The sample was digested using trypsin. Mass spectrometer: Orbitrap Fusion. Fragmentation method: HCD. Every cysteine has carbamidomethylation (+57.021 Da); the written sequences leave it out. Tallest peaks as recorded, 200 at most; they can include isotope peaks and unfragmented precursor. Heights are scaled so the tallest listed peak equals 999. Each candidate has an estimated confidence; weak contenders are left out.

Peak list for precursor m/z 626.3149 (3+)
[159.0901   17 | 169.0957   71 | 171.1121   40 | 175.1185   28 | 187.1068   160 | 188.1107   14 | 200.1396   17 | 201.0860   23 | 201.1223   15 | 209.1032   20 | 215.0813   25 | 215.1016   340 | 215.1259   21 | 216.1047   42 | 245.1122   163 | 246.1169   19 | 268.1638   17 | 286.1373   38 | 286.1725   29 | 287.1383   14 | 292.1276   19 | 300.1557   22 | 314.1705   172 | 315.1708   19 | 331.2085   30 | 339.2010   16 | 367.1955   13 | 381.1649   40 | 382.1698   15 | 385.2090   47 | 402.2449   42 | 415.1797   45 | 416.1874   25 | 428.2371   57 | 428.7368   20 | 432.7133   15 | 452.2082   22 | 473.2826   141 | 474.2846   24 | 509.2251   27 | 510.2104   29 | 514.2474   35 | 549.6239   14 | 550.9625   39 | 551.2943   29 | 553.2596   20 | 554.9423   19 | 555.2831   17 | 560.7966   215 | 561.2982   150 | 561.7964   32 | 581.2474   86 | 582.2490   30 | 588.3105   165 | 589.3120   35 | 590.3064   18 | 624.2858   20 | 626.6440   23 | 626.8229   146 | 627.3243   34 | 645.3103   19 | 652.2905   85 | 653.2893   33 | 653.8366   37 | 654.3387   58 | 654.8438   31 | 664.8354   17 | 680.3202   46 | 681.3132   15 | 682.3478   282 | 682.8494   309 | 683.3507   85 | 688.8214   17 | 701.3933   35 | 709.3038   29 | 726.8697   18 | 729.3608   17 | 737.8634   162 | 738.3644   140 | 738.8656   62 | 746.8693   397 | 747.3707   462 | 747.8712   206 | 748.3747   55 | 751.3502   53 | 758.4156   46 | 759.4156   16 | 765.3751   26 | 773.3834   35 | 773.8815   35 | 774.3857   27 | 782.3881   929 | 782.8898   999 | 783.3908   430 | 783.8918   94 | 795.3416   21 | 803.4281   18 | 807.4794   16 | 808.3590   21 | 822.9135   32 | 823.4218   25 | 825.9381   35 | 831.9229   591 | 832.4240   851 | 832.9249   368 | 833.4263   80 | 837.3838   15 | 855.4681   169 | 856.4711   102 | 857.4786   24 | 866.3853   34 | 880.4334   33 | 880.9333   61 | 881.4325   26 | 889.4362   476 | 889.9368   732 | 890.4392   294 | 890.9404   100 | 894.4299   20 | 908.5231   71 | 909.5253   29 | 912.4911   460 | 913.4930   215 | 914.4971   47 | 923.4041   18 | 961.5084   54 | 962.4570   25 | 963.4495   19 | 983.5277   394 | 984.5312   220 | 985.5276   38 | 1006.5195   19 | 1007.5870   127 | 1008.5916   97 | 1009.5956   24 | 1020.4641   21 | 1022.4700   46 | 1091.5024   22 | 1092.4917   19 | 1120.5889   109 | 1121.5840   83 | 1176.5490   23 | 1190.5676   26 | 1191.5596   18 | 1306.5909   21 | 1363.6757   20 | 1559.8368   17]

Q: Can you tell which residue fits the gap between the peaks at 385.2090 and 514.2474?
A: They sit 129.0384 apart, and that matches glutamate (E) (residue mass 129.0426).

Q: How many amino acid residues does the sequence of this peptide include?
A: A total of 19 residues.

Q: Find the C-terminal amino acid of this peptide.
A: Arginine, R.

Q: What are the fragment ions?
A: W immonium (159.0901) | int. VA (171.1121) | y1 (175.1185) | a2 (187.1068) | a2 iso1 (188.1107) | int. AE (201.0860) | int. HA (209.1032) | b2 (215.1016) | b2 iso1 (216.1047) | int. PGI (268.1638) | int. DVA (286.1373) | a3 (286.1725) | int. DVA iso1 (287.1383) | int. VAE (300.1557) | b3 (314.1705) | b3 iso1 (315.1708) | y3 (331.2085) | b4-18 (367.1955) | int. GWH (381.1649) | int. GWH iso1 (382.1698) | b4 (385.2090) | y4 (402.2449) | int. DVAE (415.1797) | y9^2 (428.2371) | y9^2 iso1 (428.7368) | y5 (473.2826) | y5 iso1 (474.2846) | int. EGWH (510.2104) | b5 (514.2474) | b6-18 (553.2596) | y12^2 (560.7966) | y12^2 iso1 (561.2982) | y12^2 iso2 (561.7964) | y6 (588.3105) | y6 iso1 (589.3120) | b13^2 (645.3103) | y13^2 (653.8366) | y13^2 iso1 (654.3387) | y13^2 iso2 (654.8438) | y14^2 (682.3478) | y14^2 iso1 (682.8494) | y14^2 iso2 (683.3507) | y7 (701.3933) | y15-18^2 (737.8634) | y15-18^2 iso1 (738.3644) | y15-18^2 iso2 (738.8656) | y15^2 (746.8693) | y15^2 iso1 (747.3707) | y15^2 iso2 (747.8712) | y15^2 iso3 (748.3747) | y8 (758.4156) | y8 iso1 (759.4156) | y16-18^2 (773.3834) | y16-18^2 iso1 (773.8815) | y16-18^2 iso2 (774.3857) | y16^2 (782.3881) | y16^2 iso1 (782.8898) | y16^2 iso2 (783.3908) | y16^2 iso3 (783.8918) | y17-18^2 (822.9135) | y17-18^2 iso1 (823.4218) | y17^2 (831.9229) | y17^2 iso1 (832.4240) | y17^2 iso2 (832.9249) | y17^2 iso3 (833.4263) | y9 (855.4681) | y9 iso1 (856.4711) | y9 iso2 (857.4786) | y18-18^2 (880.4334) | y18-18^2 iso1 (880.9333) | y18-18^2 iso2 (881.4325) | y18^2 (889.4362) | y18^2 iso1 (889.9368) | y18^2 iso2 (890.4392) | y18^2 iso3 (890.9404) | y10 (912.4911) | y10 iso1 (913.4930) | y10 iso2 (914.4971) | y11 (983.5277) | y11 iso1 (984.5312) | y11 iso2 (985.5276) | b10 (1022.4700) | y12 (1120.5889) | y12 iso1 (1121.5840) | b12 (1176.5490) | y14 (1363.6757)

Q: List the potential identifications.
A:
1. VDVAEGWHAGPGIDAAGVR: 99%

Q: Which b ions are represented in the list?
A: b2, b3, b4, b5, b10, b12 and b13.

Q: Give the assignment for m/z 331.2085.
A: m/z 331.2085 is labelled y3, which refers to the last 3 residues (GVR), charge 1+.

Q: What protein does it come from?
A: Putative short-chain type dehydrogenase/reductase (FEAC_14920, A0A0D8FTW6), residues 257 to 275.

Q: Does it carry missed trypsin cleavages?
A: The peptide contains none.